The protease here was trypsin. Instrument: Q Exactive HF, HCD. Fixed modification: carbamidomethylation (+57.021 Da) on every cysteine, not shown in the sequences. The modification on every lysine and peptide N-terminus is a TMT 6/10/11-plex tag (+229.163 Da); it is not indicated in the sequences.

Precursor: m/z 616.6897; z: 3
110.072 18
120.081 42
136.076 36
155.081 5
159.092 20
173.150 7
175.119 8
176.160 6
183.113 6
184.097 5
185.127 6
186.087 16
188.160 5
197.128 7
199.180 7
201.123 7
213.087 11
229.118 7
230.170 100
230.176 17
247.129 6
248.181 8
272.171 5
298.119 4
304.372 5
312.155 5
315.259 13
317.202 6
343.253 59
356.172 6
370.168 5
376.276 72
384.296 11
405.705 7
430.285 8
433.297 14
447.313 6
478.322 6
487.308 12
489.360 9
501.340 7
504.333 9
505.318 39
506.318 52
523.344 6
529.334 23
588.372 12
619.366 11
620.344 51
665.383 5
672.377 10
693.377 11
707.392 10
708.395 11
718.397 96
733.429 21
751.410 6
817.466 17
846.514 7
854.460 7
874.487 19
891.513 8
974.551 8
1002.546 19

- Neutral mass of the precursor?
  1847.047 Da, the result of (m/z minus 1.00728) times 3.

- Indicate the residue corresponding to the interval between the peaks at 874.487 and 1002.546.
  Subtraction gives 128.059, which matches the residue mass of glutamine (Q) (128.059).

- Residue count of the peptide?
  12 residues in total.

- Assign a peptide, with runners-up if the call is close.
  LYPDVGQLIDEK
Est. probability: 0.99

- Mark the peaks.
  immonium Y: 136.076
internal-GQ: 186.087
internal-ID-CO: 201.123
internal-PD: 213.087
internal-ID: 229.118
cleaved tag: 230.170
internal-PDV: 312.155
a1: 315.259
b1: 343.253
y1: 376.276
a2: 478.322
y2-H2O: 487.308
y2: 505.318
b2: 506.318
y3: 620.344
b4: 718.397
y4: 733.429
b5: 817.466
y5: 846.514
b6: 874.487
a7: 974.551
b7: 1002.546